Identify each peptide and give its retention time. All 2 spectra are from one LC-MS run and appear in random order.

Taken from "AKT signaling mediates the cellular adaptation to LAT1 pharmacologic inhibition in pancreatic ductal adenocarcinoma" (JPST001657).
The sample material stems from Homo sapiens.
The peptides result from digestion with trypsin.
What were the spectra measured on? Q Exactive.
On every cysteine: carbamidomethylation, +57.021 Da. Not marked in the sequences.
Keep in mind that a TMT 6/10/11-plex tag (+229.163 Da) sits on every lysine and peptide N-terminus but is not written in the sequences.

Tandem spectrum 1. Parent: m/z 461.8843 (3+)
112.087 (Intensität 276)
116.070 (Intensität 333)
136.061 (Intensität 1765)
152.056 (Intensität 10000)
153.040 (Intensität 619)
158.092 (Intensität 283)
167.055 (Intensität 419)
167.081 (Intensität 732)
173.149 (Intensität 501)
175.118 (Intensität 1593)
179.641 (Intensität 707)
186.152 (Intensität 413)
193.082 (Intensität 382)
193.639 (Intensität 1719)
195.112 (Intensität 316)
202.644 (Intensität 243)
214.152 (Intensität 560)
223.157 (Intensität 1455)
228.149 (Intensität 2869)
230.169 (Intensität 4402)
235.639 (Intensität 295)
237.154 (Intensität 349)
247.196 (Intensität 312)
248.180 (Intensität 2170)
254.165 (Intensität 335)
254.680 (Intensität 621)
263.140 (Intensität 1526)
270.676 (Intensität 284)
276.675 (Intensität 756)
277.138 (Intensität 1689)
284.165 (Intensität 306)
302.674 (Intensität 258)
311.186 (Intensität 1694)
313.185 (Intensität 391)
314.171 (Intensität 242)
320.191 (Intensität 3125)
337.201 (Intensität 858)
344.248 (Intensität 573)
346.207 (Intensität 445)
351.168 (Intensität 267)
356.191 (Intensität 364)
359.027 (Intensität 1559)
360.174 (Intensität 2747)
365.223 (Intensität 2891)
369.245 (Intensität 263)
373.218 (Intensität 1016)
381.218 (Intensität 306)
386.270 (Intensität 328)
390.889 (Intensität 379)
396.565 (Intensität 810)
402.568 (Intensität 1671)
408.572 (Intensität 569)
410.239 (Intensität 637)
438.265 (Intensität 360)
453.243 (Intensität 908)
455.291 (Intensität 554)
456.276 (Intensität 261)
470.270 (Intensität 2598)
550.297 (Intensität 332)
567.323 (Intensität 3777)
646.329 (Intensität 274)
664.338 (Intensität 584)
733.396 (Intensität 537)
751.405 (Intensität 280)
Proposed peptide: RS[+79.9663]PS[+79.9663]PPPTR
Estimated confidence: 99%
Fragment matches: immonium R-17 112.087 | y1-17 158.092 | y1 175.118 | b1^2 193.639 | b2-98^2 228.149 | whole tag 230.169 | y4^2 235.639 | b3-98^2 276.675 | b2^2 277.138 | y5^2 284.165 | y3-17 356.191 | b4-98^2 360.174 | y3 373.218 | b1 386.270 | y4-17 453.243 | b2-98 455.291 | y4 470.270 | y5-17 550.297 | y5 567.323 | y7-98 733.396
RT: 31.6 min

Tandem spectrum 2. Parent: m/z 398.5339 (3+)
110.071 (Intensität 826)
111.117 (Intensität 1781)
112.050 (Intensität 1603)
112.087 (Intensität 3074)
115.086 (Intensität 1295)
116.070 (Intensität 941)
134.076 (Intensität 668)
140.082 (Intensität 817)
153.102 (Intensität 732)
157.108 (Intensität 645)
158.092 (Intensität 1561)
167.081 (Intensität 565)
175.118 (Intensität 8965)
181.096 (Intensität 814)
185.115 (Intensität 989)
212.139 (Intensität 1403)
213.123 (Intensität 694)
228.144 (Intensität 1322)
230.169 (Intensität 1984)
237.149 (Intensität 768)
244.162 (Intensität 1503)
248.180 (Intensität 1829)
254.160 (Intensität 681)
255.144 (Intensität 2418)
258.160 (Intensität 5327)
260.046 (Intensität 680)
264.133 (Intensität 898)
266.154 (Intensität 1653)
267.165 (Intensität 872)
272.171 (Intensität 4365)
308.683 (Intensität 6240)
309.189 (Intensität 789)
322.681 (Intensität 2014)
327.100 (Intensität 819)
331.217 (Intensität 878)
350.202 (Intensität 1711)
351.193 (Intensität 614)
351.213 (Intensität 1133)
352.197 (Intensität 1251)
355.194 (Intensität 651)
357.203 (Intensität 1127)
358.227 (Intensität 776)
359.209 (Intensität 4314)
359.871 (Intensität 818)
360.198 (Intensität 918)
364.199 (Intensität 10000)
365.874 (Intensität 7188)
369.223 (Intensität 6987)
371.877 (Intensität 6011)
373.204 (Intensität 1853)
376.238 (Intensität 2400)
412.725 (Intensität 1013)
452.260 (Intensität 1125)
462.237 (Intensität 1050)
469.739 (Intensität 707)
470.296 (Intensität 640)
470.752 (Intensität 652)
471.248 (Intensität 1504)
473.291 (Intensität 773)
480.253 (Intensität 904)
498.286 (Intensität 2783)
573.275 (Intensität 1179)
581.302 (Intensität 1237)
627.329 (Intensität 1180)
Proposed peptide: ERET[+79.9663]PPR
Estimated confidence: 99%
Fragment matches: immonium R-17 112.087 | y1-18 157.108 | y1-17 158.092 | y1 175.118 | y3^2 185.115 | whole tag 230.169 | y2-18 254.160 | y2-17 255.144 | b2^2 258.160 | y2 272.171 | b3^2 322.681 | a1 331.217 | y3-18 351.213 | y3-17 352.197 | b1 359.209 | b4-98^2 364.199 | parent-98^3 365.874 | y3 369.223 | b5-98^2 412.725 | y4-98 452.260 | b2-17 498.286 | y5-98 581.302 | b3-17 627.329
RT: 31.5 min